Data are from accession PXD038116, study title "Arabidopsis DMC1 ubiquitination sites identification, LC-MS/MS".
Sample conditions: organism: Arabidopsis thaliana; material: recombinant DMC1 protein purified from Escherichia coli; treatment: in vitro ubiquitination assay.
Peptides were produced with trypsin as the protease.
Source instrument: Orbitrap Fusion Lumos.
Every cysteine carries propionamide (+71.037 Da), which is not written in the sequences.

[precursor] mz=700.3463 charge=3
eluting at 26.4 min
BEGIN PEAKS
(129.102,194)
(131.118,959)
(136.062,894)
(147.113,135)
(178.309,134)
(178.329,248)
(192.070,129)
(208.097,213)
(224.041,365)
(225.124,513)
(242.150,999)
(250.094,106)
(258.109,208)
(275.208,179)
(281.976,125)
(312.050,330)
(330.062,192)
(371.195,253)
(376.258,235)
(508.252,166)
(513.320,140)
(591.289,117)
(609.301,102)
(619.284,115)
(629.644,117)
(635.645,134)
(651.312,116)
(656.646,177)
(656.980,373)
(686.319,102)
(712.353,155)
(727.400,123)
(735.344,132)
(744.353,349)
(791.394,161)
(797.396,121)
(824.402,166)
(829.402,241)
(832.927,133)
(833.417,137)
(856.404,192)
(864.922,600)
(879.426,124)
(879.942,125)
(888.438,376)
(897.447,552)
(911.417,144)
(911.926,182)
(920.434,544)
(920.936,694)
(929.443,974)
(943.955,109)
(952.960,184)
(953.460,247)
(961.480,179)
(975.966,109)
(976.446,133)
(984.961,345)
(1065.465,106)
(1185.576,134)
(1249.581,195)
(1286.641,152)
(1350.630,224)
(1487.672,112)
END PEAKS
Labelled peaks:
y1: 147.113
y2: 275.208
y3: 376.258
y4: 513.320
y6: 791.394
y8: 961.480
y10: 1249.581
y11: 1350.630
y12: 1487.672
y12 2+: 744.353
y14 2+: 829.402
y15 2+: 864.922
y16 2+: 929.443
b2: 242.150
b3: 371.195
y1-H2O: 129.102
y11-CH4SO: 1286.641
y12-CH4SO 2+: 712.353
y12-H2O 2+: 735.344
y15-CH4SO 2+: 832.927
y15-NH3 2+: 856.404
y16-CH4SO 2+: 897.447
y16-H2O 2+: 920.434
y16-NH3 2+: 920.936
y17-NH3 2+: 984.961
b2-NH3: 225.124
b8-NH3: 833.417
int(QE): 258.109
Suggested sequence: LQEAGIHTCNGLMM[+15.9949]HTKK - about even, 50%; else LQEAGIHTCNGLM[+15.9949]MHTKK - about even, 45%
Too few site-determining ions to place the modification firmly.